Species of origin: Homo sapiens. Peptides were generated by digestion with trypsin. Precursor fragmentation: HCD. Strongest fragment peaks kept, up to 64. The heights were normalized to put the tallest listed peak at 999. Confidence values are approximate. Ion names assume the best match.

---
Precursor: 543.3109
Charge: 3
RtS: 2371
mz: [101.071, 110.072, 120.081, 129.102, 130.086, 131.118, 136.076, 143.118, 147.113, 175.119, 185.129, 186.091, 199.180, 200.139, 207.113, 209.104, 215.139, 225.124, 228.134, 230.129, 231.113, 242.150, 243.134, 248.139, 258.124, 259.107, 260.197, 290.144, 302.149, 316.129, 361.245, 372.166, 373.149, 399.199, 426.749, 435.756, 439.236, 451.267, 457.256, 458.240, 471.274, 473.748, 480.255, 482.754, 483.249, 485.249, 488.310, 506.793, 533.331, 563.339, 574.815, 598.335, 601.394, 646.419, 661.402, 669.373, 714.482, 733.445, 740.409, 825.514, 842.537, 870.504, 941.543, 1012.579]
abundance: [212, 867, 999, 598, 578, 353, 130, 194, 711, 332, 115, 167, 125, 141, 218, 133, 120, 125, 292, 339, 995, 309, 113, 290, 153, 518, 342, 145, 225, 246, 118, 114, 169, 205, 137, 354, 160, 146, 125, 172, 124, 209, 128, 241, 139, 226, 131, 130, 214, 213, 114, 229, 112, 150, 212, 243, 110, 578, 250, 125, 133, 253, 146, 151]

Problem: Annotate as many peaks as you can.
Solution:
147.113: y1 +K
260.197: y2 +L
361.245: y3 +T
533.331: y5 +AT
646.419: y6 +I
733.445: y7 +S
870.504: y8 +H
435.756: y8^2
941.543: y9 +A
471.274: y9^2
1012.579: y10 +A
506.793: y10^2
563.339: y11^2 +L
129.102: y1-H2O
130.086: y1-NH3
426.749: y8-H2O^2
258.124: b2-H2O
259.107: b2-NH3
316.129: b3-NH3
372.166: b4-H2O
373.149: b4-NH3
485.249: b5-H2O
598.335: b6-H2O
669.373: b7-H2O
740.409: b8-H2O
439.236: b9-H2O^2
482.754: b10-H2O^2
483.249: b10-NH3^2
574.815: b12-H2O^2
101.071: a1
248.139: a2
185.129: int LA
209.104: int AH
215.139: int TL
228.134: int GGI
110.072: imm H
120.081: imm F

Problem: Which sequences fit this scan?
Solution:
- QFGGILAAHSIATTLK, probability 0.99

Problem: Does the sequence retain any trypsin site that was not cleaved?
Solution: None.

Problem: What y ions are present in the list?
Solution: y1, y2, y3, y5, y6, y7, y8, y9, y10 and y11.

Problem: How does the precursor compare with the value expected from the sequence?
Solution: Calculated m/z: 543.3104; error: +0.9 ppm.